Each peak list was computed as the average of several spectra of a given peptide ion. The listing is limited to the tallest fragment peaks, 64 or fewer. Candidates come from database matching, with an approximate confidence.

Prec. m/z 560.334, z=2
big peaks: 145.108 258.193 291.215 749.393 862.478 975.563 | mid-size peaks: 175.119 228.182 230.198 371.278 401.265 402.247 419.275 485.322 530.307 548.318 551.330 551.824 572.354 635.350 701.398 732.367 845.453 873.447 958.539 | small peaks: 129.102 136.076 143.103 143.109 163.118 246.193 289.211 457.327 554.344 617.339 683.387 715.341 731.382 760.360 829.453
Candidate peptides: {"(itraq4)-LLNSEQK(itraq4)": "99%"}
Modifications: an iTRAQ 4-plex tag on the N-terminus and an iTRAQ 4-plex tag on K7
Bonds covered: 6 of 6
Residues the ladder does not order: none
Ions assigned:
| m/z | ion |
|---|---|
| 145.108 | tag ion |
| 291.215 | y1 |
| 862.478 | y6 |
| 258.193 | b1 |
| 749.393 | y5 |
| 419.275 | y2 |
| 635.350 | y4 |
| 402.247 | y2-NH3 |
| 230.198 | a1 |
| 485.322 | b3 |
| 551.824 | precursor-NH3++ |
| 401.265 | y2-H2O |
| 548.318 | y3 |
| 732.367 | y5-NH3 |
| 530.307 | y3-H2O |
| 371.278 | b2 |
| 701.398 | b5 |
| 845.453 | y6-NH3 |
| 551.330 | precursor-H2O++ |
| 572.354 | b4 |
| 554.344 | b4-H2O |
| 617.339 | y4-H2O |
| 457.327 | a3 |
| 683.387 | b5-H2O |
| 731.382 | y5-H2O |
| 829.453 | b6 |

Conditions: The sample derives from Plasmodium falciparum. The fragmentation method was HCD.